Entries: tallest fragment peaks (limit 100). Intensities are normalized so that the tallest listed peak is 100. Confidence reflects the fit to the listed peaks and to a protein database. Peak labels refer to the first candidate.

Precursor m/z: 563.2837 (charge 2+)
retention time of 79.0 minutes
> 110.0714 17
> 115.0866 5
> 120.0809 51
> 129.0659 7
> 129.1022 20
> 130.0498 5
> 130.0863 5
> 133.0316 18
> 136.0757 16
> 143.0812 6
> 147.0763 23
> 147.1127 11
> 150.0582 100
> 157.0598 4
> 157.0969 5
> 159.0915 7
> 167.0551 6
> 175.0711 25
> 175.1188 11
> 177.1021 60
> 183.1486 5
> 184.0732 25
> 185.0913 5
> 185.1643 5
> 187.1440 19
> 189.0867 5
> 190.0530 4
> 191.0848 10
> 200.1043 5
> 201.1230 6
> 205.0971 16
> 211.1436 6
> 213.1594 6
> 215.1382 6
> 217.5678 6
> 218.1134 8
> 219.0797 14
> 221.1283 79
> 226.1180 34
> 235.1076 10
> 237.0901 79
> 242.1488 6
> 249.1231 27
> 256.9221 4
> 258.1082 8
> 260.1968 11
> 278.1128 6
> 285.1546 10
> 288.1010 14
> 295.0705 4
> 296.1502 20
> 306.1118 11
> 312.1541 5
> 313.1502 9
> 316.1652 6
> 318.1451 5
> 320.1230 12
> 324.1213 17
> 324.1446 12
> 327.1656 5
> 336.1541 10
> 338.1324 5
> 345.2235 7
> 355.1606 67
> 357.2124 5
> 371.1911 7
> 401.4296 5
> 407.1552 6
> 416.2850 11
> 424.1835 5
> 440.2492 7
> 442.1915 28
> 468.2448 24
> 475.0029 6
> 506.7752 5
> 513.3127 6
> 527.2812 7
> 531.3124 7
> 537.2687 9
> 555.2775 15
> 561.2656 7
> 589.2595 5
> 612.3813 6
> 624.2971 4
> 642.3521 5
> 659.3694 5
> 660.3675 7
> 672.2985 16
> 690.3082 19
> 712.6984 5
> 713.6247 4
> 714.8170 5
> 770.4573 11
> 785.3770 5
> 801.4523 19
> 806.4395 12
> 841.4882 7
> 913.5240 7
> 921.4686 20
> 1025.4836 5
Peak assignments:
mz,ion
147.1127,y1 +K
260.1968,y2 +L
416.2850,y4 +GV
531.3124,y5 +D
659.3694,y6 +Q
806.4395,y7 +F
921.4686,y8 +D
205.0971,b2 +GF
320.1230,b3 +D
129.1022,y1-H2O
130.0863,y1-NH3
177.1021,a2
120.0809,imm(F)
Shortlist:
  GFDFQDGVLK - almost certain
Calculated monoisotopic mass: 1124.5502 Da | Mass error: +2.3 ppm | Explained intensity: 18% | Cleavages seen: 7 of 9 | From protein: Glucosidase II subunit alpha (A0A0F7SV14) | Organism: Phaffia rhodozyma

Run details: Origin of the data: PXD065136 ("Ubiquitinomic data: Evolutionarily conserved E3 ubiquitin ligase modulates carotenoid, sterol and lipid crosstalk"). Sample: Phaffia rhodozyma. Conditions of this sample: strain: CBS 6938; material: cells; time: 12 h culture; extract: K-ε-GG ubiquitin remnant peptide enrichment. Digest: trypsin. Run on Q Exactive HF-X, fragmented with HCD.